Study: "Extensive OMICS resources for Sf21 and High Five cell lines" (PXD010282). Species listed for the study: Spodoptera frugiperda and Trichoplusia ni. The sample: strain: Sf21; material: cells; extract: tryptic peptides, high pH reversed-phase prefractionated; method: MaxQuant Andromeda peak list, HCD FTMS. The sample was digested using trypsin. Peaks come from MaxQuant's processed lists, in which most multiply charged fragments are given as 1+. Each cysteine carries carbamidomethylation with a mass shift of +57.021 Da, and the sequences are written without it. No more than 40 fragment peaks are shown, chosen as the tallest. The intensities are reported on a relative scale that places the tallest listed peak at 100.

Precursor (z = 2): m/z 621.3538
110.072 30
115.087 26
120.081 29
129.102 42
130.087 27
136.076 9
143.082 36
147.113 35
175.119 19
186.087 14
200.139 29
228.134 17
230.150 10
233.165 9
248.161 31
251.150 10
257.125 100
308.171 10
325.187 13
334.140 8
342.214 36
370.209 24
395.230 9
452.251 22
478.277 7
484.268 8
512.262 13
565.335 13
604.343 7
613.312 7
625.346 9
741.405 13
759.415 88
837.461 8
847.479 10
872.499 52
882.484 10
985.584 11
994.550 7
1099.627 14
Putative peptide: AANILHGLGFTK
Match confidence: 99%
Modified residues: none; Elemental formula: C57H92N16O15; Monoisotopic mass: 1240.6928 Da; Explained intensity: 87%; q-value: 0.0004; Measured neutral mass: 1240.693 Da
Marked peaks:
  110.072 Imm-H
  115.087 a2
  120.081 Imm-F
  129.102 y1-H2O
  130.087 y1-NH3
  143.082 b2
  147.113 y1
  186.087 AN internal
  200.139 NI-CO internal
  228.134 NI internal
  230.150 y2-H2O
  248.161 y2
  251.150 LH internal
  257.125 b3
  308.171 LHG internal
  342.214 a4
  370.209 b4
  395.230 y3
  452.251 y4
  478.277 NILH internal
  565.335 y5
  604.343 y6-H2O
  741.405 y7-H2O
  759.415 y7
  847.479 b9
  872.499 y8
  985.584 y9
  994.550 b10
  1099.627 y10